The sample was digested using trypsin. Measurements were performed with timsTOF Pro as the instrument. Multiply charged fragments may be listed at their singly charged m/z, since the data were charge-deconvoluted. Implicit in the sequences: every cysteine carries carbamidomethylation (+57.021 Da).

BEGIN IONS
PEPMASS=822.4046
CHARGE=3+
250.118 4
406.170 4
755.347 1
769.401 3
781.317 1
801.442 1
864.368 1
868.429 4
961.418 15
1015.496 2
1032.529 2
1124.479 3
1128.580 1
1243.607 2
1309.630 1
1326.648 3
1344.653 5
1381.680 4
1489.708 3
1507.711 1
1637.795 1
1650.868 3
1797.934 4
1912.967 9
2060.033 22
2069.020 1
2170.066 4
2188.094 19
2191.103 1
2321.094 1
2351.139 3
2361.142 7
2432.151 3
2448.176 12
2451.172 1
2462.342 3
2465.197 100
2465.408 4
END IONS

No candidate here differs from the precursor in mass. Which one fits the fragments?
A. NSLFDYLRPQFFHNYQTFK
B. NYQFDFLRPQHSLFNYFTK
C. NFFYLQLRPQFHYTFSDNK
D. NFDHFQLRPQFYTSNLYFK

B - NYQFDFLRPQHSLFNYFTK. The number of matched b and y ions is 2 for A, 10 for B, 1 for C and 1 for D.

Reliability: 0.99
What each peak is:
1381.68  y11
769.40  y12++
1650.87  y13
1797.93  y14
1912.97  y15
2060.03  y16
2188.09  y17
2351.14  y18
406.17  b3
1309.63  b10
2170.07  y17-H2O
250.12  a2
2465.20  p